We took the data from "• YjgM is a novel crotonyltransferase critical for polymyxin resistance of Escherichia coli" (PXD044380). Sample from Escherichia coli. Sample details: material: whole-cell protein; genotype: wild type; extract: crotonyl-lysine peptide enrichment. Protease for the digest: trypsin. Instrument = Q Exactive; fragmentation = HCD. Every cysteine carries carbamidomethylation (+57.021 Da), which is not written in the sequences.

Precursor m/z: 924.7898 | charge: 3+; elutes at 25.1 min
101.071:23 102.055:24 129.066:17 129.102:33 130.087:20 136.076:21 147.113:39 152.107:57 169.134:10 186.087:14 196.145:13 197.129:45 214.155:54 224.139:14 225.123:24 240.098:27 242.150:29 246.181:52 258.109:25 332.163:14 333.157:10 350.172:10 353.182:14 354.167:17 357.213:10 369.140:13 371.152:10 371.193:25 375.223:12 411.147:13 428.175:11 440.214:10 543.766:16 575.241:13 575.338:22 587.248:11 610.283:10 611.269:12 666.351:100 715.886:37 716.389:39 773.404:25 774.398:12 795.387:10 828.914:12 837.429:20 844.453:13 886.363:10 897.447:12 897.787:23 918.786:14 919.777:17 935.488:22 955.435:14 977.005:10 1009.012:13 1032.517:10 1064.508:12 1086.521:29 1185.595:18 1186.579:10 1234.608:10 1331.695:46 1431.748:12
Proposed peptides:
- QLEQEQM[Oxidation]K[Crotonyl]QDVPSFRPGDTVEVK (99%)
Modified residues: oxidation on M7 and crotonylation on K8
Chemical formula: C119H190N32O42S
Monoisotopic mass: 2771.3436 Da
Explained intensity: 69%
Backbone bonds with an ion: 12 of 22
Protein: Large ribosomal subunit protein bL19 (rplS, P0A7K8)
Position in protein: 7-29
Species: Escherichia coli
Precursor neutral mass: 2771.348 Da
Order taken from the database: Q1-L2, Q4-Q6, P12-D18, T19-V20
Annotation:
147.11  y1
246.18  y2
375.22  y3
575.34  y5
1331.70  y12
666.35  y12^2
715.89  y13^2
773.40  y14^2
837.43  y15^2
935.49  y16^2
1009.01  y17^2
242.15  b2
371.19  b3
129.10  y1-H2O
130.09  y1-NH3
357.21  y3-H2O
828.91  y15-NH3^2
977.01  y17-CH4SO^2
224.14  b2-H2O
225.12  b2-NH3
353.18  b3-H2O
354.17  b3-NH3
610.28  b5-H2O
611.27  b5-NH3
886.36  b7-NH3
101.07  a1
214.16  a2
918.79  parent-H2O^3
169.13  int VP-CO
197.13  int VP
240.10  int EQ-H2O
258.11  int EQ
332.16  int PSF
440.21  int K[Crotonyl]QD
587.25  int M[Oxidation]K[Crotonyl]QD
102.06  imm(E)
716.39  y13^2 13C